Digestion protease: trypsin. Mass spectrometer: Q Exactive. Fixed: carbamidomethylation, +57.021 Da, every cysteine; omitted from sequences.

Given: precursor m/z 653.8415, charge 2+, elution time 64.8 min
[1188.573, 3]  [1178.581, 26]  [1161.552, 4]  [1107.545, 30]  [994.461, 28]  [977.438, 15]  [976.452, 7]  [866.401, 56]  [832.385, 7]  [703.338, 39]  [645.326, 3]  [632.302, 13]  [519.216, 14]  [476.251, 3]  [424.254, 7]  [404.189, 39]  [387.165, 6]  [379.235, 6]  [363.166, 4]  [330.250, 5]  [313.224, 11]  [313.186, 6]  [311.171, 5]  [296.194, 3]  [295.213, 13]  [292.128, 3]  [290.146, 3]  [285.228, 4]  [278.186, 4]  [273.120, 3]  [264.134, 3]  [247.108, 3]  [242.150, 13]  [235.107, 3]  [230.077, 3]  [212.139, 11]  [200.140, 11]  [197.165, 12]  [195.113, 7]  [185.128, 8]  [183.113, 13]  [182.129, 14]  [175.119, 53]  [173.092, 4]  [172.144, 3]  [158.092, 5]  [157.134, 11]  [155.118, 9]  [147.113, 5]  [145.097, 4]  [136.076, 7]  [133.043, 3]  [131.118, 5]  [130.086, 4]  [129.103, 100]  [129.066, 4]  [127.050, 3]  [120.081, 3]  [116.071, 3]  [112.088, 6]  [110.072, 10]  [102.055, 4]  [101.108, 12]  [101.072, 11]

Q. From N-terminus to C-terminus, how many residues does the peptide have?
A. Length: 11 residues.

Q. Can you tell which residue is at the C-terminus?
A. Arginine (R)

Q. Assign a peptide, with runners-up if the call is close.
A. {"KALQYAIDNDR": 0.99}

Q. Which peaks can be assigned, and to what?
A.
m/z 101.072: imm. Q
m/z 101.108: a1+
m/z 112.088: imm. R-NH3
m/z 136.076: imm. Y
m/z 157.134: int(AL-CO)
m/z 158.092: y1-NH3+
m/z 172.144: a2+
m/z 175.119: y1+
m/z 182.129: b2-H2O+
m/z 183.113: b2-NH3+
m/z 185.128: int(AL)
m/z 200.140: b2+
m/z 230.077: int(DN)
m/z 235.107: int(YA)
m/z 242.150: int(LQ)
m/z 264.134: int(QY-CO)
m/z 273.120: y2-NH3+
m/z 285.228: a3+
m/z 290.146: y2+
m/z 292.128: int(QY)
m/z 295.213: b3-H2O+
m/z 296.194: b3-NH3+
m/z 313.186: int(ALQ)
m/z 313.224: b3+
m/z 363.166: int(QYA)
m/z 387.165: y3-NH3+
m/z 404.189: y3+
m/z 424.254: b4-NH3+
m/z 476.251: int(ALQY)
m/z 519.216: y4+
m/z 632.302: y5+
m/z 645.326: prec-NH3++
m/z 703.338: y6+
m/z 866.401: y7+
m/z 976.452: y8-H2O+
m/z 977.438: y8-NH3+
m/z 994.461: y8+
m/z 1107.545: y9+
m/z 1161.552: y10-NH3+
m/z 1178.581: y10+

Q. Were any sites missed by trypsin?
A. 1 missed: after K1.

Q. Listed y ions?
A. y1, y2, y3, y4, y5, y6, y7, y8, y9 and y10.